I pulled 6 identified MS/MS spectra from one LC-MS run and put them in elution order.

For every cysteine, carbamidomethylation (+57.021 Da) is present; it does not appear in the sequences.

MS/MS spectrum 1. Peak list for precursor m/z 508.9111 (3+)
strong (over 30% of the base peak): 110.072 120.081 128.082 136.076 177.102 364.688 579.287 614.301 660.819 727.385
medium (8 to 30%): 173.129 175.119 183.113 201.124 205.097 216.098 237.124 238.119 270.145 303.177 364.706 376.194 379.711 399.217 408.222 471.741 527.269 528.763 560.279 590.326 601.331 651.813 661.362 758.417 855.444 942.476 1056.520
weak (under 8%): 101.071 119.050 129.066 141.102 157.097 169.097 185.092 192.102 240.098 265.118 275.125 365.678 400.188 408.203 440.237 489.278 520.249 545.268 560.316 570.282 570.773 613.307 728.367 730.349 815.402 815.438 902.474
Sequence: GFYTNSQLSSHQR
Assignment confidence: firm, 99%
Bonds covered: 11 of 12
Organism: Homo sapiens
Residues whose order the peaks leave open: G1-F2
Annotation:
Q immonium 101.071
H immonium 110.072
F immonium 120.081
Y immonium 136.076
int LS-CO 173.129
y(1) 175.119
a(2) 177.102
int LS-H2O 183.113
int LS 201.124
b(2) 205.097
int TN 216.098
int YT-CO 237.124
int YT 265.118
y(2) 303.177
y(3) 440.237
y(8)(2+) 471.741
y(9)-NH3(2+) 520.249
y(4) 527.269
y(9)(2+) 528.763
y(10)-H2O(2+) 570.282
y(10)-NH3(2+) 570.773
y(10)(2+) 579.287
y(5) 614.301
y(11)-H2O(2+) 651.813
y(11)(2+) 660.819
y(6) 727.385
y(7) 855.444
y(8) 942.476
y(9) 1056.520

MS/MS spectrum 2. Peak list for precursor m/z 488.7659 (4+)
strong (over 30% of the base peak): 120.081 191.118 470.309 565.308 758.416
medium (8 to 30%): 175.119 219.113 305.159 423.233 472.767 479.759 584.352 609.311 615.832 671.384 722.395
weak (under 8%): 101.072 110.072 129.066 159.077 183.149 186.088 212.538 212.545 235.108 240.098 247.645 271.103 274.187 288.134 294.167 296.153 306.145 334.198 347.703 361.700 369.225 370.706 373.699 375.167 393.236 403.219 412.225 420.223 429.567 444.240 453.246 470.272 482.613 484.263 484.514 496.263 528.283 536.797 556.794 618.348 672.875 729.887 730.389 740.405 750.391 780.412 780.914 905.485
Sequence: RHVTDLTGQVVQEGTRR
Assignment confidence: firm, 99%
Bonds covered: 11 of 16
Organism: Homo sapiens
Residues whose order the peaks leave open: R1-H2, Q12-R16
Annotation:
Q immonium 101.072
H immonium 110.072
y(1) 175.119
b(4)(2+) 247.645
b(2) 294.167
b(5)-H2O(2+) 296.153
b(5)(2+) 305.159
b(6)(2+) 361.700
y(6)(2+) 373.699
b(3) 393.236
b(7)-H2O(2+) 403.219
b(7)(2+) 412.225
y(7)(2+) 423.233
y(8)(2+) 472.767
parent-H2O(4+) 484.263
parent-NH3(4+) 484.514
y(9)-NH3(2+) 528.283
y(9)(2+) 536.797
y(10)-NH3(2+) 556.794
y(10)(2+) 565.308
b(5) 609.311
y(11)(2+) 615.832
b(6) 722.395
y(13)(2+) 729.887
y(13)(2+) iso1 730.389
y(14)(2+) 780.412
y(14)(2+) iso1 780.914

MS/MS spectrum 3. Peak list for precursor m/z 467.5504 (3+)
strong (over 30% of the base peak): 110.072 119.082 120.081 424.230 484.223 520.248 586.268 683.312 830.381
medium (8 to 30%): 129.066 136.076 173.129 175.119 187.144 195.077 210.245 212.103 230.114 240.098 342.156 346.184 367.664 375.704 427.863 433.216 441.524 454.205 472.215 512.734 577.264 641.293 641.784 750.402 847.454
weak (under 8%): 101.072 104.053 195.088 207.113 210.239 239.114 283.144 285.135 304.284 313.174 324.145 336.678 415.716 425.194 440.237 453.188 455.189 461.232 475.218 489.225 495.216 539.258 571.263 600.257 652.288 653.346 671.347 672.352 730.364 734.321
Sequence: TQFGHFYSSGNR
Assignment confidence: firm, 99%
Bonds covered: 9 of 11
Organism: Homo sapiens
Residues whose order the peaks leave open: T1-Q2, G10-N11
Annotation:
Q immonium 101.072
H immonium 110.072
F immonium 120.081
Y immonium 136.076
y(1) 175.119
int GH 195.088
b(2)-H2O 212.103
b(2) 230.114
int HF 285.135
y(6)(2+) 342.156
y(3) 346.184
y(4) 433.216
y(8)-H2O(2+) 475.218
y(8)(2+) 484.223
int FGHF 489.225
y(9)(2+) 512.734
y(5) 520.248
b(5) 571.263
y(10)-H2O(2+) 577.264
y(10)(2+) 586.268
y(11)-H2O(2+) 641.293
y(11)-NH3(2+) 641.784
y(6) 683.312
y(7) 830.381

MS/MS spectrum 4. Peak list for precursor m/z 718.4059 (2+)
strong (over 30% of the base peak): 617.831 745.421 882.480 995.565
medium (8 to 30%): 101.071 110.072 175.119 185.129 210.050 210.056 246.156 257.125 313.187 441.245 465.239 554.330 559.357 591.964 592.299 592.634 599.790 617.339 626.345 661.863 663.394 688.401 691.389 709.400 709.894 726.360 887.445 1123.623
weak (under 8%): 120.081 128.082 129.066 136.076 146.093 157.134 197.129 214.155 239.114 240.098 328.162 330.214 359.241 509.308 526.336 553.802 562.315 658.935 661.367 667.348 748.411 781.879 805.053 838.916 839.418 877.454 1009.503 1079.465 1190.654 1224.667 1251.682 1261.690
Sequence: LAQQLHGESLLAR
Assignment confidence: firm, 99%
Bonds covered: 11 of 12
Organism: Homo sapiens
Residues whose order the peaks leave open: S9-L10
Annotation:
Q immonium 101.071
H immonium 110.072
a(2) 157.134
y(1) 175.119
b(2) 185.129
y(2) 246.156
int QQ 257.125
b(3) 313.187
int AQQ 328.162
y(3) 359.241
b(4) 441.245
a(5) 526.336
y(10)-NH3(2+) 553.802
b(5) 554.330
y(5) 559.357
y(10)(2+) 562.315
y(11)-H2O(2+) 617.339
y(11)-NH3(2+) 617.831
y(11)(2+) 626.345
y(12)(2+) 661.863
a(6) 663.394
y(6) 688.401
b(6) 691.389
parent-H2O(2+) 709.400
parent-NH3(2+) 709.894
y(7) 745.421
b(7) 748.411
b(8) 877.454
y(8) 882.480
y(9) 995.565
y(10) 1123.623
b(11) 1190.654
y(11) 1251.682
b(12) 1261.690

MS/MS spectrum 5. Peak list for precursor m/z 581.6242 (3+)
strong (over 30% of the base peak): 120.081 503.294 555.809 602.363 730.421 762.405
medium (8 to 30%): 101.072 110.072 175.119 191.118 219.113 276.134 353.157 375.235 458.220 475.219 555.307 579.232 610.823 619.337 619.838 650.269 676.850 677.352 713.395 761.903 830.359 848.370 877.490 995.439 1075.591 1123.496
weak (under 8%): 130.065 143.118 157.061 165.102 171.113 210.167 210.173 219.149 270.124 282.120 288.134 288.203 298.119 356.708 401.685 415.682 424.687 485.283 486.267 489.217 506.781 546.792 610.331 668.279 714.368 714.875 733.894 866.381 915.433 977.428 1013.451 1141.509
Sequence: EWGSHAPTFQVQSIR
Assignment confidence: firm, 99%
Bonds covered: 9 of 14
Organism: Homo sapiens
Residues whose order the peaks leave open: E1-W2, G3-A6, P7-T8
Annotation:
Q immonium 101.072
H immonium 110.072
F immonium 120.081
y(1) 175.119
int FQ 276.134
int GSH 282.120
a(2) 288.134
y(2) 288.203
b(2)-H2O 298.119
int GSHA 353.157
y(6)-H2O(2+) 356.708
y(3) 375.235
b(8)-H2O(2+) 424.687
y(4)-H2O 485.283
y(4)-NH3 486.267
y(4) 503.294
b(5)-H2O 579.232
y(5) 602.363
b(6)-H2O 650.269
b(6) 668.279
y(12)-NH3(2+) 677.352
y(6)-NH3 713.395
y(13)(2+) 714.368
y(13)(2+) iso1 714.875
y(6) 730.421
b(8)-H2O 848.370
b(8) 866.381
y(7) 877.490
b(9)-H2O 995.439
b(9) 1013.451
y(9) 1075.591
b(10)-H2O 1123.496
b(10) 1141.509

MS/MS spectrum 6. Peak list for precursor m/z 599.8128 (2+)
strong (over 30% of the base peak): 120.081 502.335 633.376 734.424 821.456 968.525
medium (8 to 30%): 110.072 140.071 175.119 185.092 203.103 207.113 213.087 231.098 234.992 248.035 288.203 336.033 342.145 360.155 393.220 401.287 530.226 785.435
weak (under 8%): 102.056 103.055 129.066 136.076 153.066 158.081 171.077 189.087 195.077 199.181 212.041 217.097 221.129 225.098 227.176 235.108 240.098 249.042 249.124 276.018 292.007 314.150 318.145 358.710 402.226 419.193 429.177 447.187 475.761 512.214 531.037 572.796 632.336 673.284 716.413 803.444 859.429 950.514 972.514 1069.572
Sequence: ETFSTMTLLR
Assignment confidence: firm, 99%
Bonds covered: 9 of 9
Organism: Homo sapiens
Residues whose order the peaks leave open: none
Annotation:
a(1) 102.056
F immonium 120.081
int ST-H2O 171.077
y(1) 175.119
int ST 189.087
int LL-CO 199.181
a(2) 203.103
int FS-CO 207.113
b(2)-H2O 213.087
int FS-H2O 217.097
int TF-CO 221.129
int LL 227.176
b(2) 231.098
int FS 235.108
int TF 249.124
y(2) 288.203
y(6)-H2O(2+) 358.710
b(3)-H2O 360.155
y(3) 401.287
y(7)-H2O(2+) 402.226
b(4)-H2O 447.187
y(8)-H2O(2+) 475.761
y(4) 502.335
y(5) 633.376
y(6)-H2O 716.413
y(6) 734.424
y(7)-H2O 803.444
y(7) 821.456
y(8)-H2O 950.514
y(8) 968.525
y(9) 1069.572

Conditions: Sample origin: Homo sapiens. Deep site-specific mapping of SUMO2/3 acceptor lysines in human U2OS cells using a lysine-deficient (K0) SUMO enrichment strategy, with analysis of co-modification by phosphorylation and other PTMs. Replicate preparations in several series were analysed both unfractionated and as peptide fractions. Sample conditions: strain: U2OS; material: cells; method: Q Exactive HF; fraction: F5. enzyme=trypsin. The technique used to fragment the peptides was HCD.